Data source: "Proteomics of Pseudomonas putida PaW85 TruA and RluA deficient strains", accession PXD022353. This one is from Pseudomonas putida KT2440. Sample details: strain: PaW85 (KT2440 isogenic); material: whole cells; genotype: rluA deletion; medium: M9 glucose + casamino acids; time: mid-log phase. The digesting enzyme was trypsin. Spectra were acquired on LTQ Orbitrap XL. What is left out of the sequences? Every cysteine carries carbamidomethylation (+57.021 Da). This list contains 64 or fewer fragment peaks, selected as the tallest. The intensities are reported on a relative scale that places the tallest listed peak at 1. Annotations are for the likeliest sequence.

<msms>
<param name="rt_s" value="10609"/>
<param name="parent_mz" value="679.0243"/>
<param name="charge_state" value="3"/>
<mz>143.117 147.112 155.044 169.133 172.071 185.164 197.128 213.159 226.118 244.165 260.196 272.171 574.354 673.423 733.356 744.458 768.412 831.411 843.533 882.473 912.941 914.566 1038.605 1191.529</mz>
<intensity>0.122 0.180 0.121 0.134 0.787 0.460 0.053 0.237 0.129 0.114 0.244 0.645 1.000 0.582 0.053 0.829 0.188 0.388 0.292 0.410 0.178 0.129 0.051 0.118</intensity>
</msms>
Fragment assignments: y1 (147.112); y2 (260.196); y6 (574.354); y7 (673.423); y8 (744.458); y9 (843.533); y10 (914.566); y15^2 (768.412); y17^2 (882.473); b2 (172.071); b11 (1191.529); b2-NH3 (155.044)
Peptide: GNVDLACDKFAVAVGSGILK at M+1 (prob. 0.80) / GDVDLACDKFAVAVGSGILK (prob. 0.10)
The evidence is split between these peptides.
Neutral mass: 2034.051 Da (M+1 peak)